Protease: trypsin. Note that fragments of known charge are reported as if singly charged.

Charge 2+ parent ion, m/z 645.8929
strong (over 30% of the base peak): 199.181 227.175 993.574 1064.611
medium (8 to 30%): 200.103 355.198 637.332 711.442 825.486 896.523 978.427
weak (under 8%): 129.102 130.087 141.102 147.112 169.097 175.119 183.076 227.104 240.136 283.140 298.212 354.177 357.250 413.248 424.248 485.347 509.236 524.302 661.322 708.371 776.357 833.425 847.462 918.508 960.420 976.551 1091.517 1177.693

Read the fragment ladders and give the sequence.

The precursor has m/z 645.8929 and charge 2+, which gives a neutral mass of 1289.771 Da.

Starting from water plus a proton (19.018), the y series reads from the C-terminus:
y1 147.112: +128.094 = K
y3 357.250: +210.138 = a gap (could be L/I + P, in either order)
y4 485.347: +128.097 = K
y6 711.442: +226.095 = a gap (could be E + P, in either order)
y7 825.486: +114.044 = N
y8 896.523: +71.037 = A
y9 993.574: +97.051 = P
y10 1064.611: +71.037 = A
y11 1177.693: +113.082 = L/I
The last y ion falls 113.09 short of MH+, which corresponds to L/I

b ladder from the N-terminus, baseline proton = 1.007:
b2 227.175: +226.168 = perhaps L/I + L/I
b3 298.212: +71.037 = A

Sequence with mass gaps: LLAPAN<gap 226.095>K<gap 210.138>K. Each L may be isoleucine.

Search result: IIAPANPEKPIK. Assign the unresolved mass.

PE weighs 226.095, for the gap of 226.095.
PI weighs 210.137, for the gap of 210.138.
Calculated mass 1289.771 Da; observed 1289.771 Da.

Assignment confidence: 99%
Explained peaks: 129.102 = y1-H2O, 130.087 = y1-NH3, 141.102 = internal-AP-CO, 147.112 = y1, 169.097 = internal-AP, 199.181 = a2, 227.104 = internal-PE, 227.175 = b2, 240.136 = internal-APA, 283.140 = internal-PAN, 298.212 = b3, 354.177 = internal-APAN, 355.198 = internal-PEK, 357.250 = y3, 413.248 = y7(2+), 485.347 = y4, 509.236 = internal-PANPE, 524.302 = y10-NH3(2+), 637.332 = internal-PANPEK, 711.442 = y6, 825.486 = y7, 896.523 = y8, 976.551 = y9-NH3, 993.574 = y9, 1064.611 = y10, 1177.693 = y11